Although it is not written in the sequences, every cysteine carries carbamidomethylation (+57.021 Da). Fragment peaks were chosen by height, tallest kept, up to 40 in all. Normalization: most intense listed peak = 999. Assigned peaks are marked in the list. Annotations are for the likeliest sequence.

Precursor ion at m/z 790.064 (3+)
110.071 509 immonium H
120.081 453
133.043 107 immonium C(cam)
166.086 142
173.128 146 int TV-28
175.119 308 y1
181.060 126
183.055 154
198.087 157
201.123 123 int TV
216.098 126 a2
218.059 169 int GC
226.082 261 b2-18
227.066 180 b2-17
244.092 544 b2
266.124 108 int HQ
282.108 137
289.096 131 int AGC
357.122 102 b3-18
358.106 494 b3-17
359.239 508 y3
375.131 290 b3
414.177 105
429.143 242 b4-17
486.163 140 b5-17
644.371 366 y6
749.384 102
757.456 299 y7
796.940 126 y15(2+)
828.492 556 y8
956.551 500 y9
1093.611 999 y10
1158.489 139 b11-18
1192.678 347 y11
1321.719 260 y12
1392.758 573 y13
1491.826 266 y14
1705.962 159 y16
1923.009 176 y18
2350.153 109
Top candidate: QDMAGCLTVAEVHQALGLDALR (99%)
PTMs: only the fixed ones; Chemical formula: C99H166N30O33S2; Theoretical neutral mass: 2367.1675 Da; Share of listed intensity explained: 86%; Cleavages seen: 16 of 21; Stretches of unproven order: Q1-D2, G5-C6, G17-D19, A20-L21

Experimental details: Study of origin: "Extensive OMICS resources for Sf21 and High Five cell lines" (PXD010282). The study's record names Spodoptera frugiperda and Trichoplusia ni. Conditions of this sample: strain: Sf21; material: cells; extract: tryptic peptides, high pH reversed-phase prefractionated; method: MaxQuant Andromeda peak list, HCD FTMS. Protease used: trypsin. Note that fragments of known charge are reported as if singly charged.